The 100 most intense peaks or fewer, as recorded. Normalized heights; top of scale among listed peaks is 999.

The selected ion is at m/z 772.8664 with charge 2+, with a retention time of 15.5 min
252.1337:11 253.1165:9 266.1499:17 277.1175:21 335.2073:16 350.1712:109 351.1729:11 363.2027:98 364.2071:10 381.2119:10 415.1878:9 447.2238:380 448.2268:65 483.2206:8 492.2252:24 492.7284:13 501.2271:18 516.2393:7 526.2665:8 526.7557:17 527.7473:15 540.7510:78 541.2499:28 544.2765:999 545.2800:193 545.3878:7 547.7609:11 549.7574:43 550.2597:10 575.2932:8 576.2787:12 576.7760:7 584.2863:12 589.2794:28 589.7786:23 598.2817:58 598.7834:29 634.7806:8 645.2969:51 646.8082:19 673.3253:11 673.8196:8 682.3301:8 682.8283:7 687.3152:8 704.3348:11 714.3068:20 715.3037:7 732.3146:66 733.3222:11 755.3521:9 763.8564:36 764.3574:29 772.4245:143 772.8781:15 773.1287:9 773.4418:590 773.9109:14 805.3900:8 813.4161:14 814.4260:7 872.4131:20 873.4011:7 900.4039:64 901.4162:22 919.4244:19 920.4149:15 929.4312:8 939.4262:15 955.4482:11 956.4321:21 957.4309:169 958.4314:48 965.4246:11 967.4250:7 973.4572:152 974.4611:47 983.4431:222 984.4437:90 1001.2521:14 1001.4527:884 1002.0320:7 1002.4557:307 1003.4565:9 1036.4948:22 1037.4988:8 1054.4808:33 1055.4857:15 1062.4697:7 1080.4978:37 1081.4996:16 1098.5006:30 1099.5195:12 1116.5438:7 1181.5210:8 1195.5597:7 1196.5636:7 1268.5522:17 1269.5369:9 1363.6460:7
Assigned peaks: y2 253.1165; y3 350.1712; y4 447.2238; y5 544.2765; y8 813.4161; b4 516.2393; b6 732.3146; b8 900.4039; b9 1001.4527; b9(2+) 501.2271; b10 1098.5006; b10(2+) 549.7574; b11 1195.5597; b11(2+) 598.2817; b12(2+) 646.8082; b13 1363.6460; b13(2+) 682.3301; b6-H2O 714.3068; b9-H2O 983.4431; b9-H2O(2+) 492.2252; b10-H2O 1080.4978; b10-H2O(2+) 540.7510; b11-H2O(2+) 589.2794; b13-H2O(2+) 673.3253; a8 872.4131; a9 973.4572; parent-H2O(2+) 763.8564; internal PPA 266.1499; internal PPPA 363.2027; y3 M+1 351.1729; internal PPPA M+1 364.2071; y4 M+1 448.2268; b9-H2O(2+) M+1 492.7284; b10-H2O(2+) M+1 541.2499; y5 M+1 545.2800; b10(2+) M+1 550.2597; b11-H2O(2+) M+1 589.7786; b11(2+) M+1 598.7834; b13(2+) M+1 682.8283; b6-H2O M+1 715.3037; b6 M+1 733.3222; parent-H2O(2+) M+1 764.3574; y8 M+1 814.4260; a9 M+1 974.4611; b9-H2O M+1 984.4437; b9 M+1 1002.4557; b9 M+2 1003.4565; b10-H2O M+1 1081.4996; b11 M+1 1196.5636
Best candidate: ERETESPATPPPAY (confidence 90%)
Calculated monoisotopic mass: 1543.7155 Da
Precursor error: +1.8 ppm
Explained intensity: 74%
Bond coverage: 8 of 13
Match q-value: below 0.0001
Protein: Uncharacterized protein (MXAN_5190, Q1D1Y0)
Residues: 147-160
Organism: Myxococcus xanthus
Precursor neutral mass: 1543.718 Da

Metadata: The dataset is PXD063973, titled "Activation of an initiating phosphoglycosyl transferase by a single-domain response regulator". In terms of species, the sample is from Myxococcus xanthus DK 1622. The sample: strain: DK1622 background; material: cells. Proteolysis: trypsin. Setup: Orbitrap Exploris 480, HCD.